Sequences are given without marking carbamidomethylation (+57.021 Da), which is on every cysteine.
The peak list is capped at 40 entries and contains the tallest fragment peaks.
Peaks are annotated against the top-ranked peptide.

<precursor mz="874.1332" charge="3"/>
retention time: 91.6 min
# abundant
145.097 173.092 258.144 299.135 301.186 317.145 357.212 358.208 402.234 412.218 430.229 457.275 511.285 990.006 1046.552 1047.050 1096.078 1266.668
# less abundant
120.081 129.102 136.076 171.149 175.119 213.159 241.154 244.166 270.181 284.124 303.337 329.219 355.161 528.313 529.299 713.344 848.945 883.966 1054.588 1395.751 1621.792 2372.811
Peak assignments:
y3 +PGK 301.186
y4 +G 358.208
y5 +V 457.275
y6 +A 528.313
y11 1054.588
y13 +PD 1266.668
y18(2+) 883.966
y20(2+) +PD 990.006
y21(2+) +L 1046.552
y22(2+) +V 1096.078
b2 +TA 173.092
b4 +SG 317.145
b5 +I 430.229
b6 +V 529.299
y1-H2O 129.102
b4-H2O 299.135
b5-H2O 412.218
b6-H2O 511.285
a2 145.097
a5 402.234
IV internal 213.159
EK internal 258.144
GIV internal 270.181
PDA internal 284.124
PDAA internal 355.161
SGIV internal 357.212
y21(2+)+i 1047.050
Suggested sequence: TASGIVLPDAATEKPDQGEVLAVGPGK
Conf.: 0.90
Other contenders: none found
Share of listed intensity explained: 87%; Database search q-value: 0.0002

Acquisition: The digesting enzyme was trypsin. The spectra were recorded on Q Exactive HF.